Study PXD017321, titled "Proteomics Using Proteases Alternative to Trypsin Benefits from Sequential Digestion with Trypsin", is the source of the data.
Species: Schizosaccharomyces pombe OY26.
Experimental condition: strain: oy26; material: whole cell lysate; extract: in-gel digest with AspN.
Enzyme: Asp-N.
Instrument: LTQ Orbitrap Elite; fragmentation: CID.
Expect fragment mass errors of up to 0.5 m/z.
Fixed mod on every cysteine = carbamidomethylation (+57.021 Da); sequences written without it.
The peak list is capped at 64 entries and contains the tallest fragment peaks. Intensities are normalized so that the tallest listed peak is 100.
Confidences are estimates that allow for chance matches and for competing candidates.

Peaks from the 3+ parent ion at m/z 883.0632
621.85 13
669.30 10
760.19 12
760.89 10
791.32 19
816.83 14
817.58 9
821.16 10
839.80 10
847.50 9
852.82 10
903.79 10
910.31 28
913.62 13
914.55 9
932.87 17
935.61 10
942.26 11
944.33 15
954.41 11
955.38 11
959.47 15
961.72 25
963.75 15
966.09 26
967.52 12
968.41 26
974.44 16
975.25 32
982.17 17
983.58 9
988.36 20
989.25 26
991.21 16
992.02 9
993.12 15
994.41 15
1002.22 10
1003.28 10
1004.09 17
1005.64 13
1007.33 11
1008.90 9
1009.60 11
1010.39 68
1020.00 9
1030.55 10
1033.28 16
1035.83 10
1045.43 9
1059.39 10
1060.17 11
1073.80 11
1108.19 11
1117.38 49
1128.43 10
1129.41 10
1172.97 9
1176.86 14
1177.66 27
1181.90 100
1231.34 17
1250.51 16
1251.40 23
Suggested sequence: DAVEDVAEWLEIHGEDASKEEFE 0.99
Modified residues: none
Molecular formula: C115H167N27O45
Monoisotopic mass: 2646.1609 Da
Residues the ladder does not order: D1-A2, E8-W9, E11-E15, D16-F22
Explained peaks: 816.83: y14++; 847.50: b15++; 954.41: y8; 974.44: y16++; 975.25: b18-H2O++; 1010.39: y17++; 1059.39: y18++; 1117.38: y19++; 1128.43: b10; 1181.90: y20++; 1231.34: y21++; 1250.51: b22++